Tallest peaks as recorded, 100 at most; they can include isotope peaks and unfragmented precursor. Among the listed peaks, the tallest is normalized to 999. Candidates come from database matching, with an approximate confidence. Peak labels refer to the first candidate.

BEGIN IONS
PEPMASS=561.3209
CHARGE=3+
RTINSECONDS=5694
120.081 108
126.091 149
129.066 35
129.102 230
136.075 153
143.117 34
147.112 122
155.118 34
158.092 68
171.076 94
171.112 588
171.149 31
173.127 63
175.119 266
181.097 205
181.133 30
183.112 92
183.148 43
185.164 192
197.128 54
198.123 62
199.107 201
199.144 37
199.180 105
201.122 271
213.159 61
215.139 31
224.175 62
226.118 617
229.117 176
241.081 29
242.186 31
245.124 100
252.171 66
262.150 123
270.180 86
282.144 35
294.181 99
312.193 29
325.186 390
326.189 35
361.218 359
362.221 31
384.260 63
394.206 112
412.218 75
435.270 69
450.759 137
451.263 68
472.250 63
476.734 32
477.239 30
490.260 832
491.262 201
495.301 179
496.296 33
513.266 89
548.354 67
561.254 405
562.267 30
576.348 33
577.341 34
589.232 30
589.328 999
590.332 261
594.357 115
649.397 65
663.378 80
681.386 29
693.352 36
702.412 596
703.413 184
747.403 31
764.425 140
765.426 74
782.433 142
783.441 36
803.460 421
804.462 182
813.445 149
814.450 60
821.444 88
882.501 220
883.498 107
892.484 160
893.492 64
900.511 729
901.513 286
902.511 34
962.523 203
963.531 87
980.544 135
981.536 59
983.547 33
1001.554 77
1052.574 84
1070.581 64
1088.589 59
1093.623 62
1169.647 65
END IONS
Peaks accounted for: y1 +R 175.119 | y2 +S 262.150 | y3 +V 361.218 | y4 +E 490.260 | y5 +V 589.328 | y6 +L 702.412 | y7 +T 803.460 | y8 +P 900.511 | y8²⁺ 450.759 | y9 +T 1001.554 | y10 +S 1088.589 | b1 +[Acetyl]-K 171.112 | b2 +V 270.180 | b5 +PQV 594.357 | b6 +S 681.386 | b7 +T 782.433 | b9 +PT 980.544 | b10 +L 1093.623 | y1-NH3 158.092 | y2-NH3 245.124 | y4-H2O 472.250 | y8-H2O 882.501 | y9-H2O 983.547 | y10-H2O 1070.581 | y11-H2O 1169.647 | b2-H2O 252.171 | b5-H2O 576.348 | b6-H2O 663.378 | b7-H2O 764.425 | b9-H2O 962.523 | a1 143.117 | a2 242.186 | int TP-H2O 181.097 | int LV-CO 185.164 | int VP 197.128 | int PQ-CO 198.123 | int TP 199.107 | int VE-CO 201.122 | int LV 213.159 | int TL 215.139 | int PQ 226.118 | int VE 229.117 | int PTL-H2O 294.181 | int PTL 312.193 | int VPQ 325.186 | int PQVS 412.218 | int PQVST 513.266 | int VPQ M+1 326.189 | y3 M+1 362.221 | y8²⁺ M+1 451.263 | y4 M+1 491.262 | y5 M+1 590.332 | y6 M+1 703.413 | b7-H2O M+1 765.426 | b7 M+1 783.441 | y7 M+1 804.462 | y8-H2O M+1 883.498 | y8 M+1 901.513 | y8 M+2 902.511 | b9-H2O M+1 963.531
Proposed sequence: [Acetyl]-KVPQVSTPTLVEVSR 90%
Formula: C74H128N20O24 | Precursor mass error: -0.1 ppm | Cleavages seen: 12 of 14 | Neutral mass: 1680.941 Da

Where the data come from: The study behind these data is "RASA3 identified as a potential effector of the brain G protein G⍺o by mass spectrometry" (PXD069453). The sample was sourced from Mus musculus. Experimental condition: material: whole brain lysate immunoprecipitate; treatment: anti-Gαo IP, GTPγS; dose: 100 µM nucleotide; extract: gel plug in-gel tryptic digest. The protein sample was treated with trypsin for digestion. Fragmentation by HCD; spectra measured on Q Exactive Plus.